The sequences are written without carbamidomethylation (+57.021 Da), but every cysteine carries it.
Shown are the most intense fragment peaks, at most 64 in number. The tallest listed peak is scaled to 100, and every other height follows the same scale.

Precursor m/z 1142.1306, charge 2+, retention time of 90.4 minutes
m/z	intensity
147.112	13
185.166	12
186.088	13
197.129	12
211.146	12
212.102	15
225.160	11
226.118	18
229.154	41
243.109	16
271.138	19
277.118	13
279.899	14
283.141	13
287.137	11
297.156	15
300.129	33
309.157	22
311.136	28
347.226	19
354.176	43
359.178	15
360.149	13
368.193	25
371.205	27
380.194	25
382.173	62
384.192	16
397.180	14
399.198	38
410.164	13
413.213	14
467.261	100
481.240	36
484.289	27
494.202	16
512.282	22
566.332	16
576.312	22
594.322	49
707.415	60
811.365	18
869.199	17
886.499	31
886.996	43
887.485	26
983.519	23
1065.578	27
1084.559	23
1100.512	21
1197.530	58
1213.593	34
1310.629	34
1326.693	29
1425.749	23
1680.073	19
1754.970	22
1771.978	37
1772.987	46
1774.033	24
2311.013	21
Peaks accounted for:
mz,ion
147.112,y1+
347.226,y3+
1065.578,y9+
1771.978,y16+
886.499,y16++
186.088,b3+
300.129,b4+
399.198,b5+
512.282,b6+
382.173,b5-NH3+
371.205,a5+
484.289,a6+
243.109,internal AGN
271.138,internal GNV
283.141,internal PNA
287.137,internal NAT
309.157,internal PPN
380.194,internal PPNA
481.240,internal PPNAT
594.322,internal PPNATL
886.996,y16++ iso1
1772.987,y16+ iso1
Shortlist: {"GAGNVIPPNATLIFETELVSIK": "highly likely"}
Mods: none
Calculated monoisotopic mass: 2282.2522 Da
Explained intensity: 40%
Backbone bonds with an ion: 7 of 21
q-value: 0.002
From protein: peptidylprolyl isomerase (MMYC01_207923, A0A175VSD8)
Organism: Madurella mycetomatis
Neutral mass: 2282.247 Da
Order taken from the database: G1-G3, P7-I13, F14-V19, S20-I21

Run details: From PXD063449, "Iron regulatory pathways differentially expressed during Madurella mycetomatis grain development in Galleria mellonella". The analysed material came from Madurella mycetomatis. Recorded for this sample: strain: MM55; material: mycelia; treatment: iron limitation; time: 7 days; medium: iron-deplete yeast nitrogen base with glucose and glutamine, pH 6.5; extract: SDS lysate, FASP tryptic digest. The digestion used trypsin. These are HCD spectra acquired on Q Exactive.